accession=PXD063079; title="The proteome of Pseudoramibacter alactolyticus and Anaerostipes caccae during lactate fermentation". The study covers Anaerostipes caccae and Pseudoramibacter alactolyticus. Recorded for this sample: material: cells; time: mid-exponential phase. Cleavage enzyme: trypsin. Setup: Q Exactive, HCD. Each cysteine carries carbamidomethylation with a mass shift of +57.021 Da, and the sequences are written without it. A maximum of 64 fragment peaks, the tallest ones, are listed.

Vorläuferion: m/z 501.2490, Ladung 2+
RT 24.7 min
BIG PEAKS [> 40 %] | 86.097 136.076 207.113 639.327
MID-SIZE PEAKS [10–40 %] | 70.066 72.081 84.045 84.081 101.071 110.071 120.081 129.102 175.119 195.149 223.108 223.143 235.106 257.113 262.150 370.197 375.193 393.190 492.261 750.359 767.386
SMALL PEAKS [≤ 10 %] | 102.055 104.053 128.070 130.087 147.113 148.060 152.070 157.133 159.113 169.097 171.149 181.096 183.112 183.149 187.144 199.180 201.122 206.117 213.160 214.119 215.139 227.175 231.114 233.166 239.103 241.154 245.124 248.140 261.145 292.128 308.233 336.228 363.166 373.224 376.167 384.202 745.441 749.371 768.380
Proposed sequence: AYQFVMSR (99%)
Mods: none
Precursor mass error: +3.4 ppm
Backbone bonds with an ion: 6 of 7
Organism: Pseudoramibacter alactolyticus
Measured neutral mass: 1000.483 Da
Annotation: [(175.119, "y1"), (262.150, "y2"), (393.190, "y3"), (492.261, "y4"), (639.327, "y5"), (767.386, "y6"), (384.202, "y6²⁺"), (235.106, "b2"), (363.166, "b3"), (245.124, "y2-NH3"), (376.167, "y3-NH3"), (749.371, "y6-H2O"), (750.359, "y6-NH3"), (375.193, "y6-H2O²⁺"), (207.113, "a2"), (231.114, "int VM"), (292.128, "int YQ"), (72.081, "V immonium"), (84.045, "Q-NH3 immonium"), (101.071, "Q immonium"), (104.053, "M immonium"), (120.081, "F immonium"), (136.076, "Y immonium")]